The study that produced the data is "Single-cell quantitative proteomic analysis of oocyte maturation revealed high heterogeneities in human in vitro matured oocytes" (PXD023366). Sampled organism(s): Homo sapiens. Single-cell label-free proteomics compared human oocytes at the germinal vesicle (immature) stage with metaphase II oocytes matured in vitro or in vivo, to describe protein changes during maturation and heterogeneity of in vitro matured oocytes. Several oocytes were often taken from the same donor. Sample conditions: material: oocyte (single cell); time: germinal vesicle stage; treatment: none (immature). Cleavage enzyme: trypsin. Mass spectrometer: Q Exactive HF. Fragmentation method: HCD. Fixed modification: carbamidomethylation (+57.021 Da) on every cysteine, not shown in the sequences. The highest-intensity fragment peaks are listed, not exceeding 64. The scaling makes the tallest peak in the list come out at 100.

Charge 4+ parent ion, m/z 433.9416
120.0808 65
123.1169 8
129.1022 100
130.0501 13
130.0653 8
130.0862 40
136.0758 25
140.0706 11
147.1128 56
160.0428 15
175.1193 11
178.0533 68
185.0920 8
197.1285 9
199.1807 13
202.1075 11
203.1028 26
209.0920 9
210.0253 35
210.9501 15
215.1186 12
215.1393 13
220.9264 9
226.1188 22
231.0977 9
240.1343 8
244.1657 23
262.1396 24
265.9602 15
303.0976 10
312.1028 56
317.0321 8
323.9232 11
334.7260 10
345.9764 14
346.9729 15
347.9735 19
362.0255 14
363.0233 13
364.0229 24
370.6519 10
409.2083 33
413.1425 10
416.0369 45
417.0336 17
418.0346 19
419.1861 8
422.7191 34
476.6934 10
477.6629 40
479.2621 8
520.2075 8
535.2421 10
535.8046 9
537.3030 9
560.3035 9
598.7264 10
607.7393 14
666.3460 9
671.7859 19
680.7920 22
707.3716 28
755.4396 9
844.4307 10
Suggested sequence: S[+79.9663]DKPDMAEIEKFDK (prob. 0.55)
Observed mass: 1731.737 Da
Peaks accounted for: 120.08 = F immonium; 129.10 = y1-H2O; 130.09 = y1-NH3; 147.11 = y1; 262.14 = y2; 409.21 = y3; 413.14 = b7++; 477.66 = b8++; 537.30 = y4; 598.73 = b10++; 666.35 = y5